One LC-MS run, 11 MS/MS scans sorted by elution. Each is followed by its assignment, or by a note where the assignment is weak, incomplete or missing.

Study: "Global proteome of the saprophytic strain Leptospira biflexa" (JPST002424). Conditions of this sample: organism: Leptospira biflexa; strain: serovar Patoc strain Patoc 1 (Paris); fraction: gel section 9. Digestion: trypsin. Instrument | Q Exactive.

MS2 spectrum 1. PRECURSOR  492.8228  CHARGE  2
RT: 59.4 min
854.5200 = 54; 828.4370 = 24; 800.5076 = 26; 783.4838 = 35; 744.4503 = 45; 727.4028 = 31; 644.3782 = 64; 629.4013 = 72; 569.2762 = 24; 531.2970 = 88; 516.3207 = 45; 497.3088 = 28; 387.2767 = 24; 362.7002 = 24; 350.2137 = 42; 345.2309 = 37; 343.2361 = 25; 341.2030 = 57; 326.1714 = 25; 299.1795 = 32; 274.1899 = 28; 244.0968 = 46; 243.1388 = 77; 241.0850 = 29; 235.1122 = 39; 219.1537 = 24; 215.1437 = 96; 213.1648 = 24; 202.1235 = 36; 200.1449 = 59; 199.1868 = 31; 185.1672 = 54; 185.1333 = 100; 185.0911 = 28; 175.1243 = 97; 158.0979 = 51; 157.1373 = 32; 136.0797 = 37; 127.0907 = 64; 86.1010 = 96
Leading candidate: IAQALTVLR (highly likely)
Fragment ions: 86.1010 a1; 157.1373 a2; 158.0979 y1-NH3; 175.1243 y1; 185.1333 b2; 387.2767 y3; 497.3088 b5; 783.4838 y7-NH3; 800.5076 y7; 854.5200 y8-NH3

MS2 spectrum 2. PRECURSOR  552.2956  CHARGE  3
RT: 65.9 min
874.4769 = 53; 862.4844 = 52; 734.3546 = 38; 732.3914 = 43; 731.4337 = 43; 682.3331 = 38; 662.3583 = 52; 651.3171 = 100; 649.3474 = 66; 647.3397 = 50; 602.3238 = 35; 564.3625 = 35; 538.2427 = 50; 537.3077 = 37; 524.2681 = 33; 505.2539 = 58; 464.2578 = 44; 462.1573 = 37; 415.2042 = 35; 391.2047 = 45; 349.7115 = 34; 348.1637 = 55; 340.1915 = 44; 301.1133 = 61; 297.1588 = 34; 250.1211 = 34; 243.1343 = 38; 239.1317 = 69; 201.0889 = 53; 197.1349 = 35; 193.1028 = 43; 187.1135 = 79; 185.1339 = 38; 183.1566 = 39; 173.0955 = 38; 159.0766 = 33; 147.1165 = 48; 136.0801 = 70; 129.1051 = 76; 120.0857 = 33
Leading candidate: not identified

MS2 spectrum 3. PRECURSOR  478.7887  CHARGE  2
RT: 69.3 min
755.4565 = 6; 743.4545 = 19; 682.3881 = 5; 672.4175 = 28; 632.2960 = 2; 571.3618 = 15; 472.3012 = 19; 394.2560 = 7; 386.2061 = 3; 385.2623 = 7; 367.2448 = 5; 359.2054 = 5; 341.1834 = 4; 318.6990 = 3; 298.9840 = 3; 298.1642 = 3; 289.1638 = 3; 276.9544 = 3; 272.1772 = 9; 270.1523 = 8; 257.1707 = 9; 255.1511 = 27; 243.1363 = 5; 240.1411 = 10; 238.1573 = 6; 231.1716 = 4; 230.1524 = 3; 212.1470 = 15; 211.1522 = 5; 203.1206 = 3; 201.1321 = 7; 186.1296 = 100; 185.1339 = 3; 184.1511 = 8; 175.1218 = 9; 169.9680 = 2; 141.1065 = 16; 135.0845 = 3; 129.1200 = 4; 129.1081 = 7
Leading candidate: not identified

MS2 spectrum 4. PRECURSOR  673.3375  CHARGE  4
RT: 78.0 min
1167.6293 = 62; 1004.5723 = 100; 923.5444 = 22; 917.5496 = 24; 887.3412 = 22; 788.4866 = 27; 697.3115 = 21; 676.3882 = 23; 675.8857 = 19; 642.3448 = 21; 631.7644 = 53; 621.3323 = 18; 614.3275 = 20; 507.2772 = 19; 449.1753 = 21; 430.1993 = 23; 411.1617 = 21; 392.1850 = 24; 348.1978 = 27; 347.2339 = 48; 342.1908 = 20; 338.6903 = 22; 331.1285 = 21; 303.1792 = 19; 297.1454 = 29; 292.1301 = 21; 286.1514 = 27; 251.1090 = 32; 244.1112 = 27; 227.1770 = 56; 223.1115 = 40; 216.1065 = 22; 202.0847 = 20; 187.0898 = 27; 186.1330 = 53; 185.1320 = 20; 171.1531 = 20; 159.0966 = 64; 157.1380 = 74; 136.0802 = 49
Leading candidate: unassigned

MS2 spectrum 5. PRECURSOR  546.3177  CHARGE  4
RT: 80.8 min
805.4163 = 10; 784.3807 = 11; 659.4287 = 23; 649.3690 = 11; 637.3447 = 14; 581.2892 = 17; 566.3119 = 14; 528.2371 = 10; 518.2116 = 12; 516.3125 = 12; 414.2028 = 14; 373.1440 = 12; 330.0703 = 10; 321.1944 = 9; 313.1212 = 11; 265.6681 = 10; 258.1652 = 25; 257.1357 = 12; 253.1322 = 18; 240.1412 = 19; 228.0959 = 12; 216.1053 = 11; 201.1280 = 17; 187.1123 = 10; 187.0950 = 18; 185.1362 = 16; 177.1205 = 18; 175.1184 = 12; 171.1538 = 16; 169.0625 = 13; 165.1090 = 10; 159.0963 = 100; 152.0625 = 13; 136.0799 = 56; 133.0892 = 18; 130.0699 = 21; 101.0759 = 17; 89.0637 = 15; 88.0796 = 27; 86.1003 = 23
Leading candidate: unidentified

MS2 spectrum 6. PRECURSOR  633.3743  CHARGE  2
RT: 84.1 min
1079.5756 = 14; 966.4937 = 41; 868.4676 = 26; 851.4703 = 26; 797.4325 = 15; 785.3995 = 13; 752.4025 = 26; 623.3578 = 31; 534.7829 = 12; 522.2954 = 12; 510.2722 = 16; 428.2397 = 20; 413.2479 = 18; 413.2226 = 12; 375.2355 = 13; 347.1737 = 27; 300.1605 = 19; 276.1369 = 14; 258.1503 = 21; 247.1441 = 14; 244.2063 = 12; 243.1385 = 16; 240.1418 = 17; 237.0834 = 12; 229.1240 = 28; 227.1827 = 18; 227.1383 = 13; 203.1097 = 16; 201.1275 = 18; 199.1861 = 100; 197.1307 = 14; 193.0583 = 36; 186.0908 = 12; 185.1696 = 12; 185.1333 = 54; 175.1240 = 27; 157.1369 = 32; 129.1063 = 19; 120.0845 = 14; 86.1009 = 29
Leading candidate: EVVELGILHTR (about even)
Fragment ions: 175.1240 y1; 201.1275 a2; 229.1240 b2; 258.1503 y2-H2O; 413.2226 y3

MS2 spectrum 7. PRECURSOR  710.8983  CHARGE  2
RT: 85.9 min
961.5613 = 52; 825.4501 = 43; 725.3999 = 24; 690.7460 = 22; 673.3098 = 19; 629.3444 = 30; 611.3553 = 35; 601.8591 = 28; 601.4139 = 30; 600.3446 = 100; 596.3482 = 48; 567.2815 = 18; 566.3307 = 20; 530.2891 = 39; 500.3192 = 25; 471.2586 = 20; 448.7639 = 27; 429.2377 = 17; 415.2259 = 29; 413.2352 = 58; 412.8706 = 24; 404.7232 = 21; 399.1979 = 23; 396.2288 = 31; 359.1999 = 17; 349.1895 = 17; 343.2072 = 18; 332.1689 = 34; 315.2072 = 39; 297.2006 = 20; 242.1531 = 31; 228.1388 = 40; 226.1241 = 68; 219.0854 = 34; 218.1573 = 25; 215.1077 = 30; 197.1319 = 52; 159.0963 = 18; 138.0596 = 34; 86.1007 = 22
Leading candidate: AM(+15.99)IQNM(+15.99)VISLLR (more likely than not)
Fragment ions: 219.0854 b2; 332.1689 b3; 396.2288 b4-CH4SO; 601.4139 y5; 601.8591 y10++; 961.5613 y8

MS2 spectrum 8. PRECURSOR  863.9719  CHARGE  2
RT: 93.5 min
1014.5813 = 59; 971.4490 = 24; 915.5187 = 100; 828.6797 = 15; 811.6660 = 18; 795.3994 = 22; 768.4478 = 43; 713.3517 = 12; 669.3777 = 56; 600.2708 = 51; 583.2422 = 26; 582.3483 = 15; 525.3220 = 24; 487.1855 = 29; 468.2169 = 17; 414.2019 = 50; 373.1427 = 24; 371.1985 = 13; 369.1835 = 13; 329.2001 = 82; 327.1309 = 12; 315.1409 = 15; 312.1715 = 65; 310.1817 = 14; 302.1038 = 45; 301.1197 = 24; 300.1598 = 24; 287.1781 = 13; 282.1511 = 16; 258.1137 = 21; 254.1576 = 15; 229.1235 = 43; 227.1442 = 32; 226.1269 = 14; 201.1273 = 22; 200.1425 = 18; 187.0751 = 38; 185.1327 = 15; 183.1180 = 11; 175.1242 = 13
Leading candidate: IDADANLVFVSGPVPGR (almost certain)
Fragment ions: 175.1242 y1; 187.0751 int DA; 201.1273 a2; 229.1235 b2; 254.1576 int GPV; 258.1137 int ADA; 282.1511 b3-H2O; 300.1598 b3; 301.1197 int DAN; 302.1038 int DAD; 312.1715 y3-NH3; 329.2001 y3; 373.1427 int DADA; 414.2019 int DANL; 468.2169 b5-H2O; 525.3220 y5; 582.3483 y6; 583.2422 b6-NH3; 600.2708 b6; 669.3777 y7; 713.3517 b7; 768.4478 y8; 795.3994 b8-NH3; 915.5187 y9; 1014.5813 y10

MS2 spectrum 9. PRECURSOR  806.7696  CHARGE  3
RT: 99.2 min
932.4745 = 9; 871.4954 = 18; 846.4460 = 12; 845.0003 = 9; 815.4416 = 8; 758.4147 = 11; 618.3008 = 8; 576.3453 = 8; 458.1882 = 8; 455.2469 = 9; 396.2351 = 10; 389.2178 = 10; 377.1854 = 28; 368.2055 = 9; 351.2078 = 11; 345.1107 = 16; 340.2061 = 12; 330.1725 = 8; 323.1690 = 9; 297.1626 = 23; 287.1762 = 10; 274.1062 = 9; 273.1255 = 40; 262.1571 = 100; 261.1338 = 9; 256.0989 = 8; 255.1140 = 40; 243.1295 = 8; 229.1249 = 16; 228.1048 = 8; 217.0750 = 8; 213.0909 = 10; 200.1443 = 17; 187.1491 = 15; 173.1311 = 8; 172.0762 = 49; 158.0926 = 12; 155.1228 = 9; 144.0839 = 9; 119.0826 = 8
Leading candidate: no reliable match

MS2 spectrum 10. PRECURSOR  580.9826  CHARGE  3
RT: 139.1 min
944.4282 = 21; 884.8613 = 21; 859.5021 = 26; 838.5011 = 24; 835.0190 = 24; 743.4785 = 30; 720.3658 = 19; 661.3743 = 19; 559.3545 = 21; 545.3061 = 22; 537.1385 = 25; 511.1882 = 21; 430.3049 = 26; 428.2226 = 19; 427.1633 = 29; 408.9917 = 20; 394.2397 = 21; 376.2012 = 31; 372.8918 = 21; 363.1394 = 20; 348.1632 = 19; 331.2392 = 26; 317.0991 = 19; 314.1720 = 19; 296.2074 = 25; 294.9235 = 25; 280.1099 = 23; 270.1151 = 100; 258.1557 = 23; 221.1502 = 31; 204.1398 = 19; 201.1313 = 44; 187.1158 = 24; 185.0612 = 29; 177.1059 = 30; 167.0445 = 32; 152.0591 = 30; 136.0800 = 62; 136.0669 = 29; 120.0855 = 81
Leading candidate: SVAESVFYDALEVIAK (highly likely)
Fragment ions: 136.0800 imm(Y); 331.2392 y3; 430.3049 y4; 559.3545 y5; 720.3658 b7; 743.4785 y7

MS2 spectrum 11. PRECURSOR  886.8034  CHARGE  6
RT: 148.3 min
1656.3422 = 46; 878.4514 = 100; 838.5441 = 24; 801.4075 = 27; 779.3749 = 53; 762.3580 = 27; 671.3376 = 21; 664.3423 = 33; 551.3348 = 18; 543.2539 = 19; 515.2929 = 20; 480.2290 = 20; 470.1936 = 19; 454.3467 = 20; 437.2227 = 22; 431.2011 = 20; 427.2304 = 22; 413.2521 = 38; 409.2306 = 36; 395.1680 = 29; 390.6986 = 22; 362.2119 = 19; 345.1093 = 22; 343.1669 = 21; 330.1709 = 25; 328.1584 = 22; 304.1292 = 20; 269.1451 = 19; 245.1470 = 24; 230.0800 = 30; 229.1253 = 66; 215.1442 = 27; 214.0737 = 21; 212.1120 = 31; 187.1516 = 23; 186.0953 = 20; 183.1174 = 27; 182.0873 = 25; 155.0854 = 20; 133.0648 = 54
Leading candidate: not identified